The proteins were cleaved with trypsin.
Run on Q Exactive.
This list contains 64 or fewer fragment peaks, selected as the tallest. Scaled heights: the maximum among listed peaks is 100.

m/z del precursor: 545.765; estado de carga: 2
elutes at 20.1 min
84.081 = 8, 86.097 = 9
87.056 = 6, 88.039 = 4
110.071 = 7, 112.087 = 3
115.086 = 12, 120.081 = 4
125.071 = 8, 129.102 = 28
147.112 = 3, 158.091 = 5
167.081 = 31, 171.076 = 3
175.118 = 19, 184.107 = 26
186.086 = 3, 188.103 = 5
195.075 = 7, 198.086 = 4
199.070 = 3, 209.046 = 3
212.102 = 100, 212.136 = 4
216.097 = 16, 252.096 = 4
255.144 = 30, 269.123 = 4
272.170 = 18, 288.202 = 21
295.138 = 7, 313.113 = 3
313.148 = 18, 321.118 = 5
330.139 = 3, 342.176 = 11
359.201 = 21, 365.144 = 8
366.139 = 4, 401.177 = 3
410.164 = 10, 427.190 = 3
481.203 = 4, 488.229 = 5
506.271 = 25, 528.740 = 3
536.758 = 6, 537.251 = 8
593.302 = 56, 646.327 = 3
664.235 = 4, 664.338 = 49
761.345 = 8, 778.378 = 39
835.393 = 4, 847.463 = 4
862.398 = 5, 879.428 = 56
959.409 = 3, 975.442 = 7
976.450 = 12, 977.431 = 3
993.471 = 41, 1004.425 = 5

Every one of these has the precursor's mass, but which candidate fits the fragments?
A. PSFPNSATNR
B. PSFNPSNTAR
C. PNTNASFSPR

Answer C: PNTNASFSPR. Matches (b and y ions) = 2 for A, 2 for B and 12 for C.

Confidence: 0.99
Peak annotations:
175.118  y1+
272.170  y2+
359.201  y3+
506.271  y4+
593.302  y5+
664.338  y6+
778.378  y7+
879.428  y8+
993.471  y9+
212.102  b2+
313.148  b3+
427.190  b4+
158.091  y1-NH3+
255.144  y2-NH3+
342.176  y3-NH3+
646.327  y6-H2O+
862.398  y8-NH3+
976.450  y9-NH3+
488.229  y9-H2O++
195.075  b2-NH3+
295.138  b3-H2O+
410.164  b4-NH3+
481.203  b5-NH3+
184.107  a2+
536.758  prec-H2O++
537.251  prec-NH3++
186.086  internal-NA
188.103  internal-NT-CO
198.086  internal-NT-H2O
216.097  internal-NT
330.139  internal-NTN
401.177  internal-NTNA
87.056  immonium N
112.087  immonium R-NH3
120.081  immonium F